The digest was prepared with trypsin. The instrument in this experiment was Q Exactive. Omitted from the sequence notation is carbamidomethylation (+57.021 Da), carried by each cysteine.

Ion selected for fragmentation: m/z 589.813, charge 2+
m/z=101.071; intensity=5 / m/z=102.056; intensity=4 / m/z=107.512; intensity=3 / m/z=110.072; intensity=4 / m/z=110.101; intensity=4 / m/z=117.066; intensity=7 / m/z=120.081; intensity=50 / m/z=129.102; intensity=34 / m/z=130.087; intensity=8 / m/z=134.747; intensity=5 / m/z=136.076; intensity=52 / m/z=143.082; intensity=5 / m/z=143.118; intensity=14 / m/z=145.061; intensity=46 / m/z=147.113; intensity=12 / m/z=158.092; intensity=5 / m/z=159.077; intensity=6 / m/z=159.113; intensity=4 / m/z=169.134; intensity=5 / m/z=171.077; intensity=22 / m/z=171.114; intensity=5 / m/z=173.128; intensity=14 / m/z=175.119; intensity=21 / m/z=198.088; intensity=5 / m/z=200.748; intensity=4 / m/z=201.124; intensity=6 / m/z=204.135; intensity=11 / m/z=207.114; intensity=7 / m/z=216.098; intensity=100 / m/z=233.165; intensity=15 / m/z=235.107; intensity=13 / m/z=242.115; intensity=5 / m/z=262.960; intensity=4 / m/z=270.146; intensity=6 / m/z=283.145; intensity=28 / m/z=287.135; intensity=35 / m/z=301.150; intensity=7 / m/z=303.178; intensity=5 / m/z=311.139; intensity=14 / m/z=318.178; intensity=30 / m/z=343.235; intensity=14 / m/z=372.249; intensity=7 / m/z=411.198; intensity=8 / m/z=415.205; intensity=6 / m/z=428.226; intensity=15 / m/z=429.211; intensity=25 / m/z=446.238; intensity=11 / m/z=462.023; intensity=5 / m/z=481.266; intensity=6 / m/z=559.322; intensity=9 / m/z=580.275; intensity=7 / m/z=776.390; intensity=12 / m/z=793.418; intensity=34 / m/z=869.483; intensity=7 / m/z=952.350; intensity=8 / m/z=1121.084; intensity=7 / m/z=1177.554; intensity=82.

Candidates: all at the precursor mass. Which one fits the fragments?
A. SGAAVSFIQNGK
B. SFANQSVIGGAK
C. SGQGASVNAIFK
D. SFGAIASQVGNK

Answer: A
b and y ions with a match: 9 for A, 2 for B, 2 for C and 3 for D.

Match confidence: high
Ion assignments: 216.098 b3, 120.081 imm. F, 145.061 b2, 287.135 b4, 793.418 y7, 129.102 y1-H2O, 318.178 y3, 429.211 y4-NH3, 428.226 y4-H2O, 143.118 internal AV-CO, 235.107 internal SF, 147.113 y1, 776.390 y7-NH3, 204.135 y2, 446.238 y4, 559.322 y5, 130.087 y1-NH3, 207.114 internal SF-CO, 301.150 y3-NH3, 117.066 a2, 143.082 internal AA, 198.088 b3-H2O, 101.071 imm. Q, 171.114 internal AV